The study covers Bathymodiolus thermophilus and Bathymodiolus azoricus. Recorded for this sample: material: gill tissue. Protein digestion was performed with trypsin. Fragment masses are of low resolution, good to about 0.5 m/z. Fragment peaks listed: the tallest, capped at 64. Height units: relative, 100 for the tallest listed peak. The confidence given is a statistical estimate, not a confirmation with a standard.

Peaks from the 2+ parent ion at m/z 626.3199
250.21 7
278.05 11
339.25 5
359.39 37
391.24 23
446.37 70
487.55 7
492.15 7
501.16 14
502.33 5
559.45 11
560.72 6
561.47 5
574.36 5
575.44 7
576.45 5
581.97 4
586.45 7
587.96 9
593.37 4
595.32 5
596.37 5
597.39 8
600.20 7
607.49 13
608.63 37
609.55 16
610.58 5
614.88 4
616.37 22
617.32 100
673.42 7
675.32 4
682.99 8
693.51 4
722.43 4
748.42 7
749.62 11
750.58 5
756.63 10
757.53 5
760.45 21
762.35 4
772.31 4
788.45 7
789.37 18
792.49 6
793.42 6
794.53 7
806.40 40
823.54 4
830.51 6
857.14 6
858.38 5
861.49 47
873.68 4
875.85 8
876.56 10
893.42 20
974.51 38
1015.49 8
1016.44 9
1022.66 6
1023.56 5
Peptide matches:
* NYLTSNISPSR, probability 99%
Molecular formula: C53H86N16O19 | Precursor error: -0.2 ppm | Backbone bonds with an ion: 7 of 10 | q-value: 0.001 | Precursor neutral mass: 1250.625 Da | Order taken from the database: N1-Y2, P9-R11
Peak labels:
precursor-H2O++	617.32
y4	446.37
y8	861.49
b7	806.40
y9	974.51
y3	359.39
b3	391.24
y7	760.45
b8	893.42
b7-NH3	789.37
y5	559.45
b2	278.05
b8-NH3	876.56
b4	492.15
a2	250.21
b7-H2O	788.45
y6	673.42
b6-H2O	675.32
b6	693.51